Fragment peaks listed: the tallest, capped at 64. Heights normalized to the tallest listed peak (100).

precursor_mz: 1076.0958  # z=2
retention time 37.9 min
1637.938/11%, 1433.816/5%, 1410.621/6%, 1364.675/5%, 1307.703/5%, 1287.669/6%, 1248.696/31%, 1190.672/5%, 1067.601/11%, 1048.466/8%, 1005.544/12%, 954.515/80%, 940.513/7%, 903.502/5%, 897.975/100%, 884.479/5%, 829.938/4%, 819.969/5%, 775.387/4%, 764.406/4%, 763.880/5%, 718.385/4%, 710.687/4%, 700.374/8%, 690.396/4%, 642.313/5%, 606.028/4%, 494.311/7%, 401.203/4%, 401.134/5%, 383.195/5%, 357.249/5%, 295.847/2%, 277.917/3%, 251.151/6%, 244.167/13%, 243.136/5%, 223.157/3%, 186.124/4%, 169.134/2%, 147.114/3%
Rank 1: LEGTIGFGKPTADVSAIHIPK (very strong)
Modified residues: none | Calculated monoisotopic mass: 2150.1736 Da | Precursor error: +1.6 ppm | Intensity explained: 74% | Cleavages seen: 10 of 20 | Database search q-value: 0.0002 | Precursor neutral mass: 2150.177 Da | Stretches of unproven order: L1-E2, G3-T4, I5-F7, P10-D13, V14-I17
Fragment matches:
- 147.114: y(1) +K
- 244.167: y(2) +P
- 357.249: y(3) +I
- 494.311: y(4) +H
- 1248.696: y(12)
- 1433.816: y(14) +GK
- 243.136: b(2) +LE
- 401.203: b(4) +GT
- 718.385: b(7) +IGF
- 775.387: b(8) +G
- 903.502: b(9) +K
- 1287.669: b(13)
- 897.975: b(18)^2
- 954.515: b(19)^2 +I
- 383.195: b(4)-18
- 700.374: b(7)-18
- 1067.601: prec-17^2
- 186.124: internal-GK
- 223.157: internal-IH-28
- 251.151: internal-IH

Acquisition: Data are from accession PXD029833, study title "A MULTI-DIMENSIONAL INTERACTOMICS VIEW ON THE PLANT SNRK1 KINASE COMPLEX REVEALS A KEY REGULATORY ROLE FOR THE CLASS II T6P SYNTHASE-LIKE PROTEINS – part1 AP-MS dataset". The biological material was derived from Arabidopsis thaliana. The study maps the protein interaction landscape of the plant SnRK1 kinase complex in Arabidopsis. This part holds affinity purification–mass spectrometry runs of GSrhino-tagged SnRK1 subunits and interactors, expressed in cell cultures or seedlings, with some experiments using DSP cross-linking or digitonin. enzyme=trypsin.